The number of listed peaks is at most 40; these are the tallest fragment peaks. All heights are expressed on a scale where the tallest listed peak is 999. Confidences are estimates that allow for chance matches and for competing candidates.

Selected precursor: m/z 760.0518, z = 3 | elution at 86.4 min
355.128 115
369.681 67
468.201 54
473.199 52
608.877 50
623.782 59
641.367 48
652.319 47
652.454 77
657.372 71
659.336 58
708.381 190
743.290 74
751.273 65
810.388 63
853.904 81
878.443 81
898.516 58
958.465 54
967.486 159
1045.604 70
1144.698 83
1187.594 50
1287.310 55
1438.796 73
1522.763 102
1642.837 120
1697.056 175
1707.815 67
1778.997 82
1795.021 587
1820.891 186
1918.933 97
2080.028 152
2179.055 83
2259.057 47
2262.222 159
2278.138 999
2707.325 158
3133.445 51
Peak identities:
mz,ion
708.381,y6
810.388,y14++
853.904,y15++
2080.028,y18
958.465,y17-NH3++
641.367,b6-H2O
Peptide: TPFLLSGTSYKDLM[Oxidation]PHDLAR
Estimated confidence: low, 60%

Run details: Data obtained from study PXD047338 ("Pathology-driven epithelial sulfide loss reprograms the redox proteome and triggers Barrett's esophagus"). Taxonomy: Homo sapiens. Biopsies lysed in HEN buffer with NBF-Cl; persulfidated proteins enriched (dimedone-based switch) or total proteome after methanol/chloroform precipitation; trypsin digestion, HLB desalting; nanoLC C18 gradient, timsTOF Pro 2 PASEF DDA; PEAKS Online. Sample conditions: material: esophageal biopsy. Proteolysis: trypsin. For these measurements the instrument was timsTOF Pro 2.